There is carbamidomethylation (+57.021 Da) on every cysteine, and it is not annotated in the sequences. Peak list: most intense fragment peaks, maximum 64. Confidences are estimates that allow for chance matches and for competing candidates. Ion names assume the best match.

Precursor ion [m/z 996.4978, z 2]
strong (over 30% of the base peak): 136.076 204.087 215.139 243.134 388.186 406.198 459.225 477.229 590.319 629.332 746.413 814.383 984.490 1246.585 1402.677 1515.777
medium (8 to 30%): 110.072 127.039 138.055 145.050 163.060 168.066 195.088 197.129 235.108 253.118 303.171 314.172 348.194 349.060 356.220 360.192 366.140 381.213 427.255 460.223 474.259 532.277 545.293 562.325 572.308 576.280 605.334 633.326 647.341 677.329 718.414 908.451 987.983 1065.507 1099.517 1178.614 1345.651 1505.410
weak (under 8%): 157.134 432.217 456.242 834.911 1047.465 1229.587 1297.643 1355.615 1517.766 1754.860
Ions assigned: y5 at 576.28; y6 +T at 677.33; y7 +H at 814.38; y9 +GL at 984.49; y10 +D at 1099.52; y11 +F at 1246.59; y12 +V at 1345.65; y13 +G at 1402.68; b2 +EL at 243.13; b3 +Y at 406.20; b4 +A at 477.23; b5 +L at 590.32; b6 +G at 647.34; b7 +V at 746.41; b11 at 1178.61; b14 +HTV at 1515.78; b3-H2O at 388.19; b4-H2O at 459.23; b5-H2O at 572.31; b6-H2O at 629.33; b12-H2O at 1297.64; a2 at 215.14; a5 at 562.33; a7 at 718.41; precursor-NH3++ at 987.98; HG internal at 195.09; YA internal at 235.11; LYA internal at 348.19; imm H at 110.07; imm Y at 136.08
Match: ELYALGVFDGLHTVHGTY, very high, 99%
Chemical formula: C93H134N22O27
Precursor mass error: +1.1 ppm
Taxon: Homo sapiens
Order taken from the database: E1-L2, G10-L11, H15-Y18

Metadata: Sample: Homo sapiens. Precursor fragmentation: HCD.